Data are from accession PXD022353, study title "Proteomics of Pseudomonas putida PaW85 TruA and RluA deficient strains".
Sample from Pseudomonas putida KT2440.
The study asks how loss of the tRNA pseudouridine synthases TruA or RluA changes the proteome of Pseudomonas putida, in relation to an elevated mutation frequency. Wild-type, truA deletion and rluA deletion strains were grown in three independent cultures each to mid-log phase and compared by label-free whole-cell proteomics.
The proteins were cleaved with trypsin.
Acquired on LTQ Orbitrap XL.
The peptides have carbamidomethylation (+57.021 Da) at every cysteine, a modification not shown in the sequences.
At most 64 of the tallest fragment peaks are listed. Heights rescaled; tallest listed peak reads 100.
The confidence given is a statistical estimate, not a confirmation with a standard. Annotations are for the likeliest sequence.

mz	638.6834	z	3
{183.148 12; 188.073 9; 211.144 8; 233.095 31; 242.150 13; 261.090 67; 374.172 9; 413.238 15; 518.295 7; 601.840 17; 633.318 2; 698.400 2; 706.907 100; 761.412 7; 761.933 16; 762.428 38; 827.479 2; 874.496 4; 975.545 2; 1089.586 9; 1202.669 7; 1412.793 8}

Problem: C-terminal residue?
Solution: Arginine (R).

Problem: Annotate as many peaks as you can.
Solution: 518.295 = y4; 633.318 = y5; 761.412 = y6; 874.496 = y7; 975.545 = y8; 1089.586 = y9; 1202.669 = y10; 601.840 = y10++; 706.907 = y12++; 827.479 = y14++; 261.090 = b2; 374.172 = b3; 698.400 = y12-NH3++; 761.933 = y13-H2O++; 762.428 = y13-NH3++; 233.095 = a2; 183.148 = int(PI-CO); 211.144 = int(PI); 242.150 = int(IQ)

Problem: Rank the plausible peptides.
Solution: MEIQPILNTIKDLTER, high, 99%

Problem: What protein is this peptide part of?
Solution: Peptide chain release factor 2 (prfB, A0A140FW22), residues 1 to 16.

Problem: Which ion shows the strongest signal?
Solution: m/z 706.907 is labelled y12++, which refers to the last 12 residues (PILNTIKDLTER), charge 2+.

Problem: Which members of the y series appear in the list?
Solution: y4, y5, y6, y7, y8, y9, y10, y12 and y14.